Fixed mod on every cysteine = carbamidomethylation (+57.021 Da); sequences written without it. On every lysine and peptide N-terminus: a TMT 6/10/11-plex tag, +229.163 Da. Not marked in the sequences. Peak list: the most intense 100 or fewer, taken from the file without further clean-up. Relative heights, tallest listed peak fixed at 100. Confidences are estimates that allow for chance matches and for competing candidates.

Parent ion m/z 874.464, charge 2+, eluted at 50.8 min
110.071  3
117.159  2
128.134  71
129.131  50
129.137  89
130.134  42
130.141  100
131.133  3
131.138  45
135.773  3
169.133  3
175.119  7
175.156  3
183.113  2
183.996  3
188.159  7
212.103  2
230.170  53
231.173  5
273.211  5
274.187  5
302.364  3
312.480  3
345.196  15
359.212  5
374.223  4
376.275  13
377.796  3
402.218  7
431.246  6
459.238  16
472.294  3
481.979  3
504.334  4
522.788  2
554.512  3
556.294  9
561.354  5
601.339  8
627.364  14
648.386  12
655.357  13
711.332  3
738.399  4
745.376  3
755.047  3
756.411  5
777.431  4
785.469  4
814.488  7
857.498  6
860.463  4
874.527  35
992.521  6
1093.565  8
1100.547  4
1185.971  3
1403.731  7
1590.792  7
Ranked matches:
* DGGPVTSQESGQK - 0.99
PTMs: only the fixed ones
Elemental formula: C67[13C]8H124N18[15N]2O27
Theoretical neutral mass: 1746.9154 Da
Explained intensity: 80%
Backbone bonds with an ion: 11 of 12
Species: Homo sapiens
Order taken from the database: S7-Q8
Peak labels: 376.275 y1; 504.334 y2; 561.354 y3; 648.386 y4; 777.431 y5; 992.521 y7; 1093.565 y8; 1403.731 y12; 345.196 b1; 402.218 b2; 459.238 b3; 556.294 b4; 655.357 b5; 756.411 b6; 1100.547 b9; 738.399 b6-18; 374.223 a2; 431.246 a3; 627.364 a5; 212.103 int. GGP; 230.170 intact tag; 128.134 reporter; 129.131 reporter; 129.137 reporter; 130.134 reporter; 130.141 reporter; 131.133 reporter; 131.138 reporter; 231.173 intact tag isotope

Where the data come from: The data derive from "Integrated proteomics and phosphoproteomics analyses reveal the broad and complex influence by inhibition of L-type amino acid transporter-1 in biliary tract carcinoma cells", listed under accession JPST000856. Organism of origin: Homo sapiens. Recorded for this sample: strain: KKU-100; material: biliary tract cancer cells; extract: whole proteome. Proteins were digested with trypsin. The measurements were made on Q Exactive.